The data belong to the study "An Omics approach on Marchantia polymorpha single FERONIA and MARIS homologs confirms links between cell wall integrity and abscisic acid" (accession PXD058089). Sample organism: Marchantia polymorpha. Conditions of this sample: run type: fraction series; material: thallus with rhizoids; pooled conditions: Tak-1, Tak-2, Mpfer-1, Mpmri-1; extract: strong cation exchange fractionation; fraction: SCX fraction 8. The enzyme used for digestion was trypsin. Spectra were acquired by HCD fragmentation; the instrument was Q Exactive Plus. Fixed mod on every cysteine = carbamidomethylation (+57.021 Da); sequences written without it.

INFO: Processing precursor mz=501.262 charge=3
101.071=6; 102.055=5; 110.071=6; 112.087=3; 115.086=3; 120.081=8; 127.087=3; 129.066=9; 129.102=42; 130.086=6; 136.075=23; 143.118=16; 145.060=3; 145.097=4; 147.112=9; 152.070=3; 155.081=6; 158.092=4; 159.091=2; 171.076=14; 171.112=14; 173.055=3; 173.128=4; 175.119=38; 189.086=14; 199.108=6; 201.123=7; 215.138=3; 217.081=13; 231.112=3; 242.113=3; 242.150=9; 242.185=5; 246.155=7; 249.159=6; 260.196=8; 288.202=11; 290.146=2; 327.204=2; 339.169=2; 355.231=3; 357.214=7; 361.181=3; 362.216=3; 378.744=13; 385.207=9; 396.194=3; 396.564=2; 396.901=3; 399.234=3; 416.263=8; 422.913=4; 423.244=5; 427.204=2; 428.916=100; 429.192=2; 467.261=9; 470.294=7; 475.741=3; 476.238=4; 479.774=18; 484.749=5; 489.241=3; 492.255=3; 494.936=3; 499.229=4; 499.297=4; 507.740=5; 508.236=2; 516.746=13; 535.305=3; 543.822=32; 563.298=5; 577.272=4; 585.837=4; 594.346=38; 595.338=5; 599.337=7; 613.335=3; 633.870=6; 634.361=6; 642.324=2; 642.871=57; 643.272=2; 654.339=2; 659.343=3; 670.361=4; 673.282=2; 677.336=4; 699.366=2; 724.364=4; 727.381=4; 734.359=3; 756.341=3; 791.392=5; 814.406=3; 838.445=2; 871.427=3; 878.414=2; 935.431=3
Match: LKDLPGSGGNM[Oxidation]QIR
Certainty: 90%
Explained intensity: 19% | Bonds covered: 12 of 13
Labelled peaks:
175.12	y1
288.20	y2
416.26	y3
563.30	y4
677.34	y5
339.17	y5 2+
734.36	y6
791.39	y7
396.19	y7 2+
878.41	y8
935.43	y9
516.75	y10 2+
242.19	b2
357.21	b3
470.29	b4
158.09	y1-NH3
399.23	y3-NH3
499.30	y4-CH4SO
670.36	y6-CH4SO
727.38	y7-CH4SO
484.75	y10-CH4SO 2+
507.74	y10-H2O 2+
508.24	y10-NH3 2+
101.07	imm Q
112.09	imm R-NH3